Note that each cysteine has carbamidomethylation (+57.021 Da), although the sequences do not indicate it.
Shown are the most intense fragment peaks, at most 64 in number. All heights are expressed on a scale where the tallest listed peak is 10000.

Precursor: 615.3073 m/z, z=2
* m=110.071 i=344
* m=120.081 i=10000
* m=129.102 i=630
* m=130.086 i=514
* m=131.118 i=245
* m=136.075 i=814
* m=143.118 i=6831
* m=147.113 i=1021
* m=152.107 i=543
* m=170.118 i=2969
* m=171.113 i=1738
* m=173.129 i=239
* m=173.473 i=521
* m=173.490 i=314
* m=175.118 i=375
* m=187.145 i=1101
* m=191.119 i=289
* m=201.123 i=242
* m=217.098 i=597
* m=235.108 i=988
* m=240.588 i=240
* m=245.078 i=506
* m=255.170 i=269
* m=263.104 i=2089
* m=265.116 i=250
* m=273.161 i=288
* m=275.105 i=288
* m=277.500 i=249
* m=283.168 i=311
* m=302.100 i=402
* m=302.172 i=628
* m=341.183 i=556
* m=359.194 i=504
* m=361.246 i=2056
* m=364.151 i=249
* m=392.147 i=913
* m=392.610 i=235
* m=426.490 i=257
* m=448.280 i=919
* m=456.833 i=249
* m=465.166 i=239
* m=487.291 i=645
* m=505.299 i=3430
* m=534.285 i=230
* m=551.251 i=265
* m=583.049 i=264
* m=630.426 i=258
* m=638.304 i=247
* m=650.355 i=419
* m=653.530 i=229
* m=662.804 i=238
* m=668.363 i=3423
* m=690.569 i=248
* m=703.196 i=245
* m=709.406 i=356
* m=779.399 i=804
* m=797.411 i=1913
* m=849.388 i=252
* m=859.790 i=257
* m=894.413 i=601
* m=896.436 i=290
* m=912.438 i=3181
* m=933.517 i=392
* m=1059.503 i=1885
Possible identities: {"GLFDEYGSK(+86.04)K": "probable"}
Calculated mass: 1228.5976 Da
Share of listed intensity explained: 76%
Bonds covered: 8 of 9
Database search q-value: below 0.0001
Taxon: Mus musculus
Interpreted peaks: 120.081 imm(F); 129.102 y1-H2O; 130.086 y1-NH3; 136.075 imm(Y); 143.118 a2; 147.113 y1; 171.113 b2; 235.108 internal FD-CO; 245.078 internal DE; 263.104 internal FD; 302.172 internal SK(+86.04); 341.183 internal GSK(+86.04)-H2O; 359.194 internal GSK(+86.04); 361.246 y2; 392.147 internal FDE; 448.280 y3; 465.166 internal DEYG; 487.291 y4-H2O; 505.299 y4; 650.355 y5-H2O; 668.363 y5; 779.399 y6-H2O; 797.411 y6; 894.413 y7-H2O; 912.438 y7; 1059.503 y8

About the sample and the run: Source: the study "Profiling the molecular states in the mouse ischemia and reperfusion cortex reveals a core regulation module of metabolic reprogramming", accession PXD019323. Species: Mus musculus. The enzyme used for digestion was trypsin. Fragmentation was carried out by HCD, with Q Exactive Plus as the instrument.